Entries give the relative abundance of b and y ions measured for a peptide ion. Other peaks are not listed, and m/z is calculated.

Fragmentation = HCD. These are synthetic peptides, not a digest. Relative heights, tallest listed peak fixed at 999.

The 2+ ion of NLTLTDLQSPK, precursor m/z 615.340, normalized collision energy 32
#1 147.11 90 y1+
#2 228.13 639 b2+
#3 244.17 270 y2+
#4 329.18 250 b3+
#5 331.20 360 y3+
#6 451.25 10 y8++
#7 459.26 110 y4+
#8 543.31 20 b5+
#9 572.34 210 y5+
#10 658.34 40 b6+
#11 687.37 230 y6+
#12 788.41 709 y7+
#13 901.50 539 y8+
#14 986.52 10 b9+
#15 1002.55 999 y9+
#16 1115.63 10 y10+

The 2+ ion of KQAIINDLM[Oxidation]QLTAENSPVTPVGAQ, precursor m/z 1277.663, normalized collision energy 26
#1 147.08 50 y1+
#2 275.14 40 y3+
#3 328.20 30 b3+
#4 441.28 60 b4+
#5 471.26 999 y5+
#6 554.37 80 b5+
#7 572.30 350 y6+
#8 668.41 30 b6+
#9 768.43 270 y8+
#10 783.44 50 b7+
#11 850.44 20 b15++
#12 855.46 90 y9+
#13 893.95 100 b16++
#14 896.52 50 b8+
#15 969.50 80 y10+
#16 992.01 40 b18++
#17 1042.54 90 b19++
#18 1043.56 40 b9+
#19 1091.06 30 b20++
#20 1098.54 40 y11+
#21 1140.60 90 b21++
#22 1169.58 40 y12+
#23 1171.61 60 b10+
#24 1204.63 110 b23++
#25 1270.63 40 y13+
#26 1284.70 100 b11+
#27 1385.75 30 b12+
#28 1456.78 30 b13+

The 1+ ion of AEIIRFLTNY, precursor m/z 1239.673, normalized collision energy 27
#1 314.17 120 b3+
#2 427.26 110 b4+
#3 583.36 410 b5+
#4 657.32 70 y5+
#5 730.42 80 b6+
#6 813.43 120 y6+
#7 843.51 70 b7+
#8 944.56 120 b8+
#9 1039.59 999 y8+
#10 1058.60 559 b9+

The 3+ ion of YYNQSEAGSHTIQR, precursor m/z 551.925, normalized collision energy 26
#1 303.18 10 y2+
#2 327.13 140 b2+
#3 399.71 20 y7++
#4 416.26 10 y3+
#5 435.23 50 y8++
#6 441.18 40 b3+
#7 499.75 40 y9++
#8 517.31 30 y4+
#9 543.27 230 y10++
#10 569.24 20 b4+
#11 607.30 130 y11++
#12 654.37 20 y5+
#13 664.32 999 y12++
#14 745.85 240 y13++
#15 798.42 40 y7+
#16 869.46 40 y8+
#17 998.50 10 y9+
#18 1085.53 40 y10+

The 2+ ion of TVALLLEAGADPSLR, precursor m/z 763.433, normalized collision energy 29
#1 175.12 50 y1+
#2 201.12 160 b2+
#3 272.16 420 b3+
#4 385.24 290 b4+
#5 472.29 999 y4+
#6 498.33 140 b5+
#7 587.31 80 y5+
#8 611.41 50 b6+
#9 658.35 90 y6+
#10 715.37 529 y7+
#11 740.46 20 b7+
#12 786.41 480 y8+
#13 811.49 20 b8+
#14 915.45 569 y9+
#15 1028.54 569 y10+
#16 1141.62 270 y11+
#17 1254.71 50 y12+
#18 1325.74 80 y13+

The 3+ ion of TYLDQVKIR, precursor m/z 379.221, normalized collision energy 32
#1 175.12 280 y1+
#2 258.19 20 y4++
#3 265.12 80 b2+
#4 288.20 200 y2+
#5 322.22 80 y5++
#6 379.73 549 y6++
#7 416.30 569 y3+
#8 436.27 470 y7++
#9 515.37 599 y4+
#10 517.80 70 y8++
#11 643.42 609 y5+
#12 758.45 999 y6+
#13 871.54 130 y7+

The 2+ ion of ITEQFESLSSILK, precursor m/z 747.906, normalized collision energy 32
#1 147.11 210 y1+
#2 215.14 519 b2+
#3 260.20 340 y2+
#4 344.18 90 b3+
#5 373.28 120 y3+
#6 460.31 270 y4+
#7 472.24 130 b4+
#8 512.29 30 y9++
#9 547.34 569 y5+
#10 576.32 30 y10++
#11 619.31 60 b5+
#12 660.43 260 y6+
#13 747.46 889 y7+
#14 835.38 30 b7+
#15 876.50 809 y8+
#16 948.47 10 b8+
#17 1023.57 999 y9+
#18 1151.63 360 y10+
#19 1280.67 380 y11+
#20 1381.72 180 y12+

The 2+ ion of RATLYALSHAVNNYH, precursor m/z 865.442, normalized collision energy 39
#1 156.08 999 y1+
#2 319.14 140 y2+
#3 442.28 40 b4+
#4 507.28 310 b9++
#5 542.80 300 b10++
#6 547.23 50 y4+
#7 592.33 70 b11++
#8 605.34 90 b5+
#9 649.35 50 b12++
#10 676.38 150 b6+
#11 706.38 40 b13++
#12 789.46 200 b7+
#13 876.49 529 b8+
#14 1013.55 100 b9+
#15 1084.59 90 b10+
#16 1297.70 60 b12+

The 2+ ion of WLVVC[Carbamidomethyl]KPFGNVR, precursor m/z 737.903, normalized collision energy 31
#1 175.12 70 y1+
#2 274.19 20 y2+
#3 300.17 779 b2+
#4 399.24 370 b3+
#5 409.24 30 y7++
#6 445.25 50 y4+
#7 489.25 100 y8++
#8 498.31 60 b4+
#9 538.79 150 y9++
#10 588.32 380 y10++
#11 592.32 50 y5+
#12 644.86 140 y11++
#13 658.34 30 b5+
#14 689.37 999 y6+
#15 786.43 20 b6+
#16 817.47 270 y7+
#17 977.50 629 y8+
#18 1076.57 539 y9+
#19 1175.64 380 y10+
#20 1288.72 30 y11+
#21 1300.69 10 b11+

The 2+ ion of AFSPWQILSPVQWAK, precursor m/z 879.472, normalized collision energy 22
#1 147.11 40 y1+
#2 218.15 80 y2+
#3 219.11 50 b2+
#4 306.14 60 b3+
#5 404.23 90 y3+
#6 532.29 60 y4+
#7 589.28 40 b5+
#8 678.38 20 y11++
#9 717.34 120 b6+
#10 726.90 999 y12++
#11 728.41 300 y6+
#12 770.42 500 y13++
#13 815.44 490 y7+
#14 830.42 230 b7+
#15 928.53 420 y8+
#16 943.50 180 b8+
#17 1030.54 90 b9+
#18 1041.61 170 y9+
#19 1169.67 80 y10+
#20 1226.66 20 b11+
#21 1354.72 20 b12+
#22 1355.75 30 y11+
#23 1452.80 40 y12+
#24 1539.83 10 y13+
#25 1540.79 30 b13+
#26 1611.83 10 b14+

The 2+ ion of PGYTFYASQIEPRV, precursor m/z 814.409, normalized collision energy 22
#1 155.08 90 b2+
#2 274.19 30 y2+
#3 318.14 240 b3+
#4 371.24 999 y3+
#5 419.19 230 b4+
#6 500.28 420 y4+
#7 566.26 250 b5+
#8 613.37 180 y5+
#9 729.32 270 b6+
#10 737.37 50 y12++
#11 741.43 130 y6+
#12 755.87 100 b13++
#13 800.36 240 b7+
#14 828.46 470 y7+
#15 887.39 70 b8+
#16 899.49 470 y8+
#17 1015.45 110 b9+
#18 1062.56 480 y9+
#19 1128.54 220 b10+
#20 1209.63 250 y10+
#21 1257.58 380 b11+
#22 1310.67 150 y11+
#23 1473.74 20 y12+
#24 1530.76 20 y13+